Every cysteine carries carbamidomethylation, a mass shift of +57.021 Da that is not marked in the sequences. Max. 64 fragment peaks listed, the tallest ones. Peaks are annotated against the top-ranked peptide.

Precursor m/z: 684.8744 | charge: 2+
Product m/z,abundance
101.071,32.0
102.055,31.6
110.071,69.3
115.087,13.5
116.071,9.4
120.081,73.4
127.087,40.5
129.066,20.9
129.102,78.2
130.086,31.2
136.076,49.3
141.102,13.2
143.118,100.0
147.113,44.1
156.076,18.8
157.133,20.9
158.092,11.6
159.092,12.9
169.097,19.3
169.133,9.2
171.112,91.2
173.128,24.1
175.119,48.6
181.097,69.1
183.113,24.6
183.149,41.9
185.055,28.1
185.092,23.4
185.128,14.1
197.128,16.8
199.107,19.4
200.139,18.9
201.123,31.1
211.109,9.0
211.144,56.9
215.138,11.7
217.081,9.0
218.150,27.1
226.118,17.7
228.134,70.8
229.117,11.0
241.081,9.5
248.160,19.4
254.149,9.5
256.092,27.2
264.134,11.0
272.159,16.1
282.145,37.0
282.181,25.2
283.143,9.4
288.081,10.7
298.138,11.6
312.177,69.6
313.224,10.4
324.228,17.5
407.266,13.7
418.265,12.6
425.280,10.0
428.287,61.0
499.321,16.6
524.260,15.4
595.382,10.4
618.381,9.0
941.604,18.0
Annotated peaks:
102.055	imm E
129.102	y_1-H2O
130.086	y_1-NH3
143.118	a_2
147.113	y_1
171.112	b_2
200.139	a_3
201.123	y_2-NH3
218.150	y_2
228.134	b_3
282.181	internal IAP
288.081	internal DGD
313.224	y_3-H2O
428.287	y_4
499.321	y_5
595.382	y_6-NH3
Peptide candidates:
#1 VAGIDGDEIAPLAK (confidence 85%)
Elemental formula: C60H101N15O21
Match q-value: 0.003
Termini: one end was not made by the enzyme

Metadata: Protease for the digest: trypsin. The spectra were recorded with HCD fragmentation.